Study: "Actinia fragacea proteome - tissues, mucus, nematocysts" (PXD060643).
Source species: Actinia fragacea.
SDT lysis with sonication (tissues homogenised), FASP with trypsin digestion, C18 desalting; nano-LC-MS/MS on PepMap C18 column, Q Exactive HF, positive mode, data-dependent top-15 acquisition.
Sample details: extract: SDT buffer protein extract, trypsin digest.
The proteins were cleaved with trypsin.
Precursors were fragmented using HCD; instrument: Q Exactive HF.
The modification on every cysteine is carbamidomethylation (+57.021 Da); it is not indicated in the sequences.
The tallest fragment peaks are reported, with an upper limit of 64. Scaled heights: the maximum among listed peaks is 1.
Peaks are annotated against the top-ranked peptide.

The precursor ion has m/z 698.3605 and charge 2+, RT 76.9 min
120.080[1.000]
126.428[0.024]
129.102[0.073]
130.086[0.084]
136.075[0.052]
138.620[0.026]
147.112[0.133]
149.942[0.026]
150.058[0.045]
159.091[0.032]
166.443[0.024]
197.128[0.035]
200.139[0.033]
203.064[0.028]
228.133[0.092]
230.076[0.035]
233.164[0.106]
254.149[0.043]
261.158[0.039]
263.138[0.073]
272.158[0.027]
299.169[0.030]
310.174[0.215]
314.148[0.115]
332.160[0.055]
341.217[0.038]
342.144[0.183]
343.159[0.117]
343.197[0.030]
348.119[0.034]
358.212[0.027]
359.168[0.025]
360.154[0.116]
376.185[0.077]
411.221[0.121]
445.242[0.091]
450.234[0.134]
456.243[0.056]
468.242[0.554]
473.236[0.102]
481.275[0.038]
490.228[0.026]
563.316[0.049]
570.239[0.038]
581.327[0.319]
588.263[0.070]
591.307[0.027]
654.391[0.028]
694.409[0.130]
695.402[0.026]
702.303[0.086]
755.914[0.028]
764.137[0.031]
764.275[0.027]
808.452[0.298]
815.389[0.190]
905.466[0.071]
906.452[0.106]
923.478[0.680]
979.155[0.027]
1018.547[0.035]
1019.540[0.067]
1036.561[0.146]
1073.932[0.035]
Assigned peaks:
- 147.112: y1+ +K
- 310.174: y2+ +Y
- 411.221: y3+ +T
- 468.242: y4+ +G
- 581.327: y5+ +L
- 694.409: y6+ +L
- 808.452: y7+ +N
- 923.478: y8+ +D
- 1036.561: y9+ +L
- 360.154: b3+ +[-17.0265]-QTF
- 473.236: b4+ +L
- 588.263: b5+ +D
- 702.303: b6+ +N
- 815.389: b7+ +L
- 129.102: y1-H2O+
- 130.086: y1-NH3+
- 450.234: y4-H2O+
- 563.316: y5-H2O+
- 905.466: y8-H2O+
- 906.452: y8-NH3+
- 1018.547: y9-H2O+
- 1019.540: y9-NH3+
- 342.144: b3-H2O+
- 332.160: a3+
- 445.242: a4+
- 200.139: int NL-CO
- 228.133: int NL
- 230.076: int DN
- 233.164: int FL-CO
- 254.149: int LGT-H2O
- 261.158: int FL
- 272.158: int LGT
- 341.217: int NLL
- 343.159: int LDN
- 376.185: int FLD
- 456.243: int LDNL
- 490.228: int FLDN
- 120.080: immonium F
- 136.075: immonium Y
Rank 1: [-17.0265]-QTFLDNLLGTYK
Confidence in the match: firm, 99%
Molecular formula: C65H98N14O20
Precursor mass error: -1.2 ppm
Share of listed intensity explained: 87%
Order not shown by the fragments: Q1-F3